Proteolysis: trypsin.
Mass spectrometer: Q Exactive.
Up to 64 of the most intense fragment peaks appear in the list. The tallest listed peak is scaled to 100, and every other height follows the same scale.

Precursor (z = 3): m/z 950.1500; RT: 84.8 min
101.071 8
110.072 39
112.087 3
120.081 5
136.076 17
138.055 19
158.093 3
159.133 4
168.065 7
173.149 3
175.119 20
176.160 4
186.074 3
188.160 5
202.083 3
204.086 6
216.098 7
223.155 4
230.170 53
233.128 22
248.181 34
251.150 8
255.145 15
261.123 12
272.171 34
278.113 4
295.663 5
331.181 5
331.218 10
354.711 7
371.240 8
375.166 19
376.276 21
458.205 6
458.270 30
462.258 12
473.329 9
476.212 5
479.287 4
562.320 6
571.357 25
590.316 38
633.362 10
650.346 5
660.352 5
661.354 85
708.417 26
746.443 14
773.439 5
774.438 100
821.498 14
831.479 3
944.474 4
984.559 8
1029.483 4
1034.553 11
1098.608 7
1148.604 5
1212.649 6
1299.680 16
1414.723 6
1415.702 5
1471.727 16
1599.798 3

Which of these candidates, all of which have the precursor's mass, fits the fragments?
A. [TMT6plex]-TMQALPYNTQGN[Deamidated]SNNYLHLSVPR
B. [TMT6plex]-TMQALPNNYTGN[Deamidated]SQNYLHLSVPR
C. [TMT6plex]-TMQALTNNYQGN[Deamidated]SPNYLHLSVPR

[TMT6plex]-TMQALPYNTQGN[Deamidated]SNNYLHLSVPR (A). Looking at matched b and y ions, we get 22 for A, 15 for B and 15 for C.

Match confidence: very strong
Interpreted peaks:
y1: 175.119
y2: 272.171
y3: 371.240
y4: 458.270
y5: 571.357
y6: 708.417
y6++: 354.711
y7: 821.498
y8: 984.559
y9: 1098.608
y10: 1212.649
y11: 1299.680
y11++: 650.346
y13: 1471.727
y14: 1599.798
b1: 331.218
b2: 462.258
b3: 590.316
b4: 661.354
b5: 774.438
b7: 1034.553
b8: 1148.604
y1-NH3: 158.093
y2-NH3: 255.145
y18-NH3++: 1029.483
a3: 562.320
a4: 633.362
a5: 746.443
p-NH3+++: 944.474
int SN: 202.083
int NT: 216.098
int LH-CO: 223.155
int PY-CO: 233.128
int LH: 251.150
int PY: 261.123
int YN: 278.113
int PYN: 375.166
int PYNT: 476.212
imm. Q: 101.071
imm. H: 110.072
imm. R-NH3: 112.087
imm. Y: 136.076
tag ion: 230.170